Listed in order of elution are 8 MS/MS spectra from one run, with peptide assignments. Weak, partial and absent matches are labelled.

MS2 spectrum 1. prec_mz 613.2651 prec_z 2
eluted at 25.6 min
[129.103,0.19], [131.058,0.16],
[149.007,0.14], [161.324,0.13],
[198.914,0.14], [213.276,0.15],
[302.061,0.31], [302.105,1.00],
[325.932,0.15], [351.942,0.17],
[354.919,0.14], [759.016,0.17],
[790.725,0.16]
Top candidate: KLSC(cam)DDEC(cam)AK (confidence 60%); alternatively something else (confidence 40%)
Observed mass: 1224.516 Da
Fragment ions:
ion	m/z
y(1)-H2O	129.103

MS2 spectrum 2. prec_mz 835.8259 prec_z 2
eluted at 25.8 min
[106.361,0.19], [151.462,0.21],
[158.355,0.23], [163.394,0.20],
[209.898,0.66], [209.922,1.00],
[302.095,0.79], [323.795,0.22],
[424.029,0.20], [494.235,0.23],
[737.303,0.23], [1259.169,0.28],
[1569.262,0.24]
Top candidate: AMC(cam)EQNEANEEAM(ox)K (confidence 55%); alternatively something else (confidence 45%)
Observed mass: 1669.637 Da
Fragment ions:
ion	m/z
y(6)	737.303
y(4)	494.235

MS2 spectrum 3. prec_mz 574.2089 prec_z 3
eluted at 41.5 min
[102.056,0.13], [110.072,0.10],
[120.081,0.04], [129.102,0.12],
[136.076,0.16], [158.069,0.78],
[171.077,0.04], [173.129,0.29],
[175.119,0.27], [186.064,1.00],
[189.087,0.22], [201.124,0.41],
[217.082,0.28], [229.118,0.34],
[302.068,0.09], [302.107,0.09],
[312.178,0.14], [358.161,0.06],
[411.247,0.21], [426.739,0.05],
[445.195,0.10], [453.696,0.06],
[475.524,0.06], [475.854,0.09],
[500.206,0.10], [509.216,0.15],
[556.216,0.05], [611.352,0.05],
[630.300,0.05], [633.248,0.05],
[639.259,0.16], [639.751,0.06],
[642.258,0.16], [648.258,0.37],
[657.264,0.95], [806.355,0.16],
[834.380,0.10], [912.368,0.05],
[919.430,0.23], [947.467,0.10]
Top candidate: unassigned
Observed mass: 1719.605 Da

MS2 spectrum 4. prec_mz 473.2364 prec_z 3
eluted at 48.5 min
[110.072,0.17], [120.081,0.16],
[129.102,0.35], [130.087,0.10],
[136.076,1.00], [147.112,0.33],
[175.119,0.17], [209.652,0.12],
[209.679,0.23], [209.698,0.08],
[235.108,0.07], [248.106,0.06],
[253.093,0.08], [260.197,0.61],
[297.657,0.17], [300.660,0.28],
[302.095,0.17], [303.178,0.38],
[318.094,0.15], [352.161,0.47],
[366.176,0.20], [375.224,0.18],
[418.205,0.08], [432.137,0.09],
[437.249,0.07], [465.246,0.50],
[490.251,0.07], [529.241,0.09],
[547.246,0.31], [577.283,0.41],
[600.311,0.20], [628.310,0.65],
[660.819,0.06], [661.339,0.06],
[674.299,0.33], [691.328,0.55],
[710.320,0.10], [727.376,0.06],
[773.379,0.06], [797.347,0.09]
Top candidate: no peptide assigned
Observed mass: 1416.687 Da

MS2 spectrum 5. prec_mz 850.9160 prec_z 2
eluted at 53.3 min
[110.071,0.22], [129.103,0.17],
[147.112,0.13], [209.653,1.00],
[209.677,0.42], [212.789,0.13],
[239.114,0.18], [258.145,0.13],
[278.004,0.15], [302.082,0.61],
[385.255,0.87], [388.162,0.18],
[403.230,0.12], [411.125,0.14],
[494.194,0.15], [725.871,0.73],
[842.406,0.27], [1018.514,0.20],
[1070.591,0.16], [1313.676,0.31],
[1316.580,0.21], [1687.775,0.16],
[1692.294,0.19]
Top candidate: YSHDQSEQEIVPLR (confidence 90%)
Mods: none
Chemical formula: C73H113N21O26
Intensity explained: 43%
Observed mass: 1699.817 Da
Fragment ions:
ion	m/z
y(3)	385.255
y(12)++	725.871
y(11)	1313.676
p-NH3++	842.406
immonium H	110.071
b(11)	1316.580
b(3)	388.162
y(9)	1070.591

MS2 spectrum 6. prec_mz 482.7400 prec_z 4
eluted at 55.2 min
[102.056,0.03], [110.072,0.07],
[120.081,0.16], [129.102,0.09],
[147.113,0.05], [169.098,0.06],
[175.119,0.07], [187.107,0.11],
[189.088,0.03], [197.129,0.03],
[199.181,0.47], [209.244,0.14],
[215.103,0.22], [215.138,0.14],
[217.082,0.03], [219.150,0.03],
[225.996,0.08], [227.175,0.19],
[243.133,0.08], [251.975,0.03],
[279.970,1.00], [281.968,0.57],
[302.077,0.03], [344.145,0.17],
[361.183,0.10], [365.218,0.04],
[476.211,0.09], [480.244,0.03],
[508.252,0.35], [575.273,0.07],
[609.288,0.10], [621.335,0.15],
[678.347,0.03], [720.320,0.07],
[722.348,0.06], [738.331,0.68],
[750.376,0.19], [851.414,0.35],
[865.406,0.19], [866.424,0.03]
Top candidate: unknown
Observed mass: 1926.931 Da
Several fragments fit a peptide of similar m/z: ILEEDFAK (2+, m/z 482.75): y(1) 147.113, b(2) 227.175, y(3) 365.218, y(4) 480.244, y(5) 609.288, y(6) 738.331, y(7) 851.414

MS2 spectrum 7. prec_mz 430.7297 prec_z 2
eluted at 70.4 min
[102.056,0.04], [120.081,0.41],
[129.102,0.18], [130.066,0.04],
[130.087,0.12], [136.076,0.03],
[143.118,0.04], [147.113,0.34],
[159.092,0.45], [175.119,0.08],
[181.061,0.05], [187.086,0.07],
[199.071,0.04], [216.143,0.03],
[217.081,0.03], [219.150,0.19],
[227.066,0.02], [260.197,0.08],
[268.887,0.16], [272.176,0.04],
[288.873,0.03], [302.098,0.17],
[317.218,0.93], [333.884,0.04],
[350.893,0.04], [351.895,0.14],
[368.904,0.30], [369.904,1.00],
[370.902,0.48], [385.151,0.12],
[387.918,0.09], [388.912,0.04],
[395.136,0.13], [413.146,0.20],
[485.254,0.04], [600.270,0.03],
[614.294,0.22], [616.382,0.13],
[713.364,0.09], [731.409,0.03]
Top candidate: EDWIGLK (confidence 90%)
Mods: none
Chemical formula: C40H61N9O12
Intensity explained: 38%
Observed mass: 859.445 Da
Fragment ions:
ion	m/z
y(3)	317.218
immonium W	159.092
y(1)	147.113
b(3)-H2O	413.146
y(1)-H2O	129.102
y(5)	616.382
y(1)-NH3	130.087
y(2)	260.197
a(1)	102.056
y(6)	731.409
a(2)	217.081
b(2)-H2O	227.066

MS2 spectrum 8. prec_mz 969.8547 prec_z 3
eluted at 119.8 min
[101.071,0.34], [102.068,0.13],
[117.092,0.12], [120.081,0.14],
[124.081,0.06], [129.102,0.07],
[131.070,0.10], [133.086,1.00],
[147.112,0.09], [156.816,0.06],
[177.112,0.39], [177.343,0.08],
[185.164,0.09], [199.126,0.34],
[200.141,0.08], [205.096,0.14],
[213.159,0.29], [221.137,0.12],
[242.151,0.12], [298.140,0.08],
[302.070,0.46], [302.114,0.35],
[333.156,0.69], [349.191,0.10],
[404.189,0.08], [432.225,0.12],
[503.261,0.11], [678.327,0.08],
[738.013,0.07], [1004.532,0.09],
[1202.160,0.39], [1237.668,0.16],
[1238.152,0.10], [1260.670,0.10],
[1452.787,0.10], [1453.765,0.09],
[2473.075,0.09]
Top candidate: no peptide assigned
Observed mass: 2906.542 Da

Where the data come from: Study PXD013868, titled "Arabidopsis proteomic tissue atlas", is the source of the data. Sample organism: Arabidopsis thaliana. Sample details: strain: Columbia-0; genotype: wild type. enzyme=trypsin. Instrument: Q Exactive HF, HCD.